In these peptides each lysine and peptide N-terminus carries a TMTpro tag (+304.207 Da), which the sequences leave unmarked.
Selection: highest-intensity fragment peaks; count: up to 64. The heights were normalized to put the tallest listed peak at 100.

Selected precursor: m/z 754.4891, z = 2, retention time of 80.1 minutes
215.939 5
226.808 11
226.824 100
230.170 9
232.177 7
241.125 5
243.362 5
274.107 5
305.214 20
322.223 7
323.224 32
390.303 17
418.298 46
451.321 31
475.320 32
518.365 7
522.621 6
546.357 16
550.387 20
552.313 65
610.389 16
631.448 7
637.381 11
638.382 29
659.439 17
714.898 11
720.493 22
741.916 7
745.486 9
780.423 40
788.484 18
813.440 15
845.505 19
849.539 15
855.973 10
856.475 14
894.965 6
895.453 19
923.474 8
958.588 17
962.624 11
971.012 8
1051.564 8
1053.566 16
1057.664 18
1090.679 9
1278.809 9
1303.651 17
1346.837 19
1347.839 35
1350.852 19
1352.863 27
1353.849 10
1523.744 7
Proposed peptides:
  LGAIEGIVK - 0.99
Modifications: only the fixed ones; Calculated monoisotopic mass: 1506.9631 Da; Error: +0.4 ppm; Explained intensity: 36%; Backbone bonds with an ion: 8 of 8; Source protein: Putative secreted protein (Bd3024, Q6MIX1); Residues: 139-147; Taxon: Bdellovibrio bacteriovorus; Observed mass: 1506.964 Da
Interpreted peaks:
215.939 5 "?"
226.808 11 "?"
226.824 100 "?"
230.170 9 "?"
232.177 7 "?"
241.125 5 "?"
243.362 5 "?"
274.107 5 "?"
305.214 20 "cleaved tag"
322.223 7 "?"
323.224 32 "?"
390.303 17 "a1"
418.298 46 "b1"
451.321 31 "y1"
475.320 32 "b2"
518.365 7 "a3"
522.621 6 "?"
546.357 16 "b3"
550.387 20 "y2"
552.313 65 "?"
610.389 16 "?"
631.448 7 "a4"
637.381 11 "?"
638.382 29 "?"
659.439 17 "b4"
714.898 11 "?"
720.493 22 "y4"
741.916 7 "?"
745.486 9 "prec-H2O++"
780.423 40 "?"
788.484 18 "b5"
813.440 15 "?"
845.505 19 "b6"
849.539 15 "y5"
855.973 10 "?"
856.475 14 "?"
894.965 6 "?"
895.453 19 "?"
923.474 8 "?"
958.588 17 "b7"
962.624 11 "y6"
971.012 8 "?"
1051.564 8 "?"
1053.566 16 "?"
1057.664 18 "b8"
1090.679 9 "y8"
1278.809 9 "?"
1303.651 17 "?"
1346.837 19 "?"
1347.839 35 "?"
1350.852 19 "?"
1352.863 27 "?"
1353.849 10 "?"
1523.744 7 "?"

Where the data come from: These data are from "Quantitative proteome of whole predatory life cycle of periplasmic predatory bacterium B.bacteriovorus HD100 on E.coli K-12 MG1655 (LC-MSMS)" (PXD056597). organism=Bdellovibrio bacteriovorus HD100. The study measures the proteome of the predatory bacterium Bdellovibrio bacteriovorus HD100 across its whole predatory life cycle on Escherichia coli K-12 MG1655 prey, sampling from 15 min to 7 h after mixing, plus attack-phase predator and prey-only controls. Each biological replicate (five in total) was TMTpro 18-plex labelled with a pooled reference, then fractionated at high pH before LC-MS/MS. Sample conditions: strain: HD100 and K-12 MG1655; material: cell pellet; genotype: wild type; medium: Ca/HEPES buffer. Proteins were digested with trypsin. Data were collected on Orbitrap Fusion Lumos.